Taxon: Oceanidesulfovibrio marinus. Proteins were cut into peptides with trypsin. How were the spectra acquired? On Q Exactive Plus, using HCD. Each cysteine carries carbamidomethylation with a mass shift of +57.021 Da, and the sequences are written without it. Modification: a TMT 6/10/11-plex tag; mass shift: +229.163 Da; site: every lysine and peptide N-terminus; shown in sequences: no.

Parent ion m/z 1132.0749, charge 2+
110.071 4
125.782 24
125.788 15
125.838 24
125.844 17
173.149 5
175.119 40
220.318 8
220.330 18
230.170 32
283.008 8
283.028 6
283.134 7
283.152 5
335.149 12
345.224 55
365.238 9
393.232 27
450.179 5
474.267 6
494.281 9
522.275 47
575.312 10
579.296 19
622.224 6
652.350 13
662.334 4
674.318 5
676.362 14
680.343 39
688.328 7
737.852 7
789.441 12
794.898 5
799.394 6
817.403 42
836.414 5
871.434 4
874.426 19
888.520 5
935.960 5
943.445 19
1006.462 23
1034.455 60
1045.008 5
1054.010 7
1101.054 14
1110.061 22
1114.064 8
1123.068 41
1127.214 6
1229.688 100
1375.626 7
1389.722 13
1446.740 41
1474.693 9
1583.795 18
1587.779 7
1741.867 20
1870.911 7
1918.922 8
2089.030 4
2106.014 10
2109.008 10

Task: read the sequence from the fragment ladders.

For the precursor at m/z 1132.0749 in charge state 2+, the neutral mass is 2262.135 Da.

y ions read from the C-terminal end; the starting point is water plus a proton (19.018):
y1 175.119: +156.101 = R
y3 345.224: +170.105 = a gap, perhaps A + V, or G + L/I
y4 474.267: +129.043 = E
y5 575.312: +101.045 = T
y6 676.362: +101.050 = T
y7 789.441: +113.079 = L/I
y8 888.520: +99.079 = V
y 1229.688: +341.168 = an unresolved gap
y 1389.722: +160.034 = C(+57.02)
y 1446.740: +57.018 = G
y 1583.795: +137.055 = H
y 1741.867: +158.072 = a gap, perhaps A + S, or G + T
y 1870.911: +129.044 = E
Taking the last y ion from MH+ leaves 392.23 = Y with the terminal +229.16

b-ion ladder, read starting at the N-terminus, from a single proton (1.007):
b1 393.232: +392.225 = Y with the terminal +229.16
b2 522.275: +129.043 = E
b3 579.296: +57.021 = G
b4 680.343: +101.047 = T
b5 817.403: +137.060 = H
b6 874.426: +57.023 = G
b7 1034.455: +160.029 = C(+57.02)
b 1375.626: +341.171 = an unresolved gap
b 1474.693: +99.067 = V
b 1587.779: +113.086 = L/I
b 1918.922: +331.143 = an unresolved gap
b 2089.030: +170.108 = a gap, perhaps A + V, or G + L/I
Subtract the last b ion from the whole peptide (MH+, less water): 156.10 = R

Combined: YEGTHGC(341.171 Da)VLTTE(170.108 Da)R. These steps give only the mass of each gap. Read L as L or I.

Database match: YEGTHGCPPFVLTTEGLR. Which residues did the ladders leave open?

PPF weighs 341.174, for the gap of 341.171.
GL weighs 170.106, for the gap of 170.108.
The peptide's calculated mass is 2262.131 Da.

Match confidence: almost certain, 99%
Assigned peaks: y1 175.119, y3 345.224, y4 474.267, y5 575.312, y6 676.362, y7 789.441, y8 888.520, y11 1229.688, y12 1389.722, y13 1446.740, y14 1583.795, y16 1741.867, y16++ 871.434, y17 1870.911, y17++ 935.960, b1 393.232, b2 522.275, b3 579.296, b4 680.343, b5 817.403, b6 874.426, b7 1034.455, b10 1375.626, b11 1474.693, b11++ 737.852, b12 1587.779, b15 1918.922, b17 2089.030, b17++ 1045.008, b4-H2O 662.334, b5-H2O 799.394, a1 365.238, a2 494.281, a4 652.350, a7 1006.462, precursor-H2O++ 1123.068, imm(H) 110.071, intact tag 230.170